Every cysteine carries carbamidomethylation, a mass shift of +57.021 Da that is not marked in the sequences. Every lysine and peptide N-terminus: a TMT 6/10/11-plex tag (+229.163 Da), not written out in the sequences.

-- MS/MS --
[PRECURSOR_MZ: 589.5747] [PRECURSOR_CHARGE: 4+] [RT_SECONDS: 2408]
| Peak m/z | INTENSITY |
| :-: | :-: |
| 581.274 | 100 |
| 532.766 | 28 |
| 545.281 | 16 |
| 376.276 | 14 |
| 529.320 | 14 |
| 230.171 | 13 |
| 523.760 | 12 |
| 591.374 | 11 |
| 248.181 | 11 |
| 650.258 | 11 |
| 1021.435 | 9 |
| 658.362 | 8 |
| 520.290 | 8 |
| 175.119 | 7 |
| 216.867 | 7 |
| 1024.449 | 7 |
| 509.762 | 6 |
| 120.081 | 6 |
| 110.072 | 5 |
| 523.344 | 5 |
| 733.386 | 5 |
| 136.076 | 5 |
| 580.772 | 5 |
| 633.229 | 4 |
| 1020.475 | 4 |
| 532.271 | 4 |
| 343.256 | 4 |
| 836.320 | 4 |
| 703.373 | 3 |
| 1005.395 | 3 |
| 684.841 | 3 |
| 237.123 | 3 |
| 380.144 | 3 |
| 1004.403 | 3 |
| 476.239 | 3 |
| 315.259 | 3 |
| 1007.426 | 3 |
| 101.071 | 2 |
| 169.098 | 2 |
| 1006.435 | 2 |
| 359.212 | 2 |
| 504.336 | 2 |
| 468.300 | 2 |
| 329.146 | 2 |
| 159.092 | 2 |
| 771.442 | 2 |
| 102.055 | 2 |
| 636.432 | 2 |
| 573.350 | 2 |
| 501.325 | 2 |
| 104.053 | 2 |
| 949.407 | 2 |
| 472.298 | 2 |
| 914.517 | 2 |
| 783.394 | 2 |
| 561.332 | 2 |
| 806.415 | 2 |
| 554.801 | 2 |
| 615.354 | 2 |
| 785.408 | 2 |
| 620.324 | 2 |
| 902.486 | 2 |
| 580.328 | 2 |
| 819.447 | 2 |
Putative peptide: LLGHQQSDMELEIQQK
Confidence in the match: 0.90
Molecular formula: C96[13C]8H173N25[15N]2O32S
Precursor error: +1.2 ppm
Explained intensity: 13%
Precursor neutral mass: 2354.270 Da
Interpreted peaks: [(101.071, "immonium Q"), (102.055, "immonium E"), (104.053, "immonium M"), (110.072, "immonium H"), (230.171, "tag ion"), (315.259, "a1"), (343.256, "b1"), (376.276, "y1"), (504.336, "y2"), (554.801, "b8++"), (620.324, "b9++"), (684.841, "b10++")]

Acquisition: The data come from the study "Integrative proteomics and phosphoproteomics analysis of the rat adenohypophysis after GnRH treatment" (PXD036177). Source organism: Rattus norvegicus. The sample: material: adenohypophysis; multiplexed conditions: negative control and GnRH (gonadorelin) treated. Peptides were produced with trypsin as the protease. Spectra were recorded on Q Exactive HF using HCD fragmentation.